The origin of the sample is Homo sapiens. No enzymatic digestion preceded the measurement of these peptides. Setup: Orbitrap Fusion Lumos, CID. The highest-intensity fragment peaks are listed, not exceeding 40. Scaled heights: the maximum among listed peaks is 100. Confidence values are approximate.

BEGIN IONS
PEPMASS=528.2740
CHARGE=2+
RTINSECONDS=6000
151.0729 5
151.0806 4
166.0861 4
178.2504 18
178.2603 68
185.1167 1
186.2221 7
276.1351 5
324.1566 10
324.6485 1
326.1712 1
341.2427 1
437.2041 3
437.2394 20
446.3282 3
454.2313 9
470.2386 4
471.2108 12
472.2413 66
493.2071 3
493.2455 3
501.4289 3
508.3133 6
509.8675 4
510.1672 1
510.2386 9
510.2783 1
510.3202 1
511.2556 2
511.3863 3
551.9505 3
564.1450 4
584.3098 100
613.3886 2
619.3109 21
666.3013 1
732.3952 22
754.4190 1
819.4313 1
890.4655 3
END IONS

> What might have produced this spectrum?
DSVGLFLSAF
Assignment confidence: 99%

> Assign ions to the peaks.
m/z 166.0861: y1 +F
m/z 324.1566: y3 +SA
m/z 437.2394: y4 +L
m/z 584.3098: y5 +F
m/z 754.4190: y7 +GL
m/z 472.2413: b5
m/z 619.3109: b6 +F
m/z 732.3952: b7 +L
m/z 819.4313: b8 +S
m/z 890.4655: b9 +A
m/z 454.2313: b5-H2O

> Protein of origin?
Tapasin (TAPBP, O15533), residues 412 to 421.